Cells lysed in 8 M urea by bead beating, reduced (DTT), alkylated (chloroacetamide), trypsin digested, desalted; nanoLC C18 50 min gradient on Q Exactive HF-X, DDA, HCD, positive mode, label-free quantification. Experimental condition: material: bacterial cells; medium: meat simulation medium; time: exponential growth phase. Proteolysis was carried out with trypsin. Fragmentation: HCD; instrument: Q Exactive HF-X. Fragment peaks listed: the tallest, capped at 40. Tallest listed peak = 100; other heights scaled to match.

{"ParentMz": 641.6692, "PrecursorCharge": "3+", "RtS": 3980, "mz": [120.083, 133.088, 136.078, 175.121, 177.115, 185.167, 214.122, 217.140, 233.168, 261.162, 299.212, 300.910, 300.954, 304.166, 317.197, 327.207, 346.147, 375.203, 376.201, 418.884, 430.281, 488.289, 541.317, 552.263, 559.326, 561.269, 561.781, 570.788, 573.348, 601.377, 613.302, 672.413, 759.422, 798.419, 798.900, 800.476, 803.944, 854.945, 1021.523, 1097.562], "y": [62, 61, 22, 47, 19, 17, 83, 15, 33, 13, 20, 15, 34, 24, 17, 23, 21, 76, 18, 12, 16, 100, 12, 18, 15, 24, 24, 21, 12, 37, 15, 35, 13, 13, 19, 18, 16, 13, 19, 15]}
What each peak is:
175.121  y1
304.166  y2
375.203  y3
488.289  y4
601.377  y5
672.413  y6
800.476  y7
798.900  y14^2
214.122  b3
327.207  b4
561.269  y10-NH3^2
299.212  a4
346.147  int. MDV
Call: GGVIMDVINAEQAIIAER + an aluminium ion in place of three protons (+23.958 Da) (site open)
Probability: 0.90
Observed mass: 1921.986 Da